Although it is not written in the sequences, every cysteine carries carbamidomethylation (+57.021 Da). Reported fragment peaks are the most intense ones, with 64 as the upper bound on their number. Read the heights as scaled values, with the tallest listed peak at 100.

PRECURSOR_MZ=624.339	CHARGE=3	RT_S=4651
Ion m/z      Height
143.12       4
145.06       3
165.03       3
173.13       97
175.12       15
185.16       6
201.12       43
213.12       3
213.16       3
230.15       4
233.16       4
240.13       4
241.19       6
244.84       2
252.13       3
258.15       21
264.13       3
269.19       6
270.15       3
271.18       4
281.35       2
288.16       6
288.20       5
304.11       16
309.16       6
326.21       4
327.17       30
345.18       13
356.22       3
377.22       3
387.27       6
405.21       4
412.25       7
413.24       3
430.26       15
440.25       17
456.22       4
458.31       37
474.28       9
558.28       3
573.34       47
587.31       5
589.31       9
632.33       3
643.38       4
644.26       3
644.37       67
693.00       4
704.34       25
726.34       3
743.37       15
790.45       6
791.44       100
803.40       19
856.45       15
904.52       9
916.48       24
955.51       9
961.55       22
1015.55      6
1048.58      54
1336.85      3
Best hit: KVQSDGQLVLVDDWIR
Match confidence: 99%
Modified residues: none
Molecular formula: C83H135N23O26
Calculated monoisotopic mass: 1869.9949 Da
Matched intensity: 18%
Cleavages seen: 10 of 15
From protein: ATP-dependent RNA helicase A (DHX9, Q28141)
Protein positions: 1071-1086
Organism: Bos taurus
Precursor neutral mass: 1869.995 Da
Order not shown by the fragments: K1-D5, G6-Q7
Assignments:
- y1, 175.12
- y2-NH3, 271.18
- y2, 288.20
- y3, 474.28
- b5, 558.28
- y4, 589.31
- y5, 704.34
- b7-NH3, 726.34
- b7, 743.37
- y6, 803.40
- b8, 856.45
- y7, 916.48
- b9, 955.51
- y8, 1015.55

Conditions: The sample was taken from Bos taurus. Conditions of this sample: material: anterior pituitary; time: 21 weeks of age. The proteins underwent trypsin digestion. Acquisition: HCD on Q Exactive HF.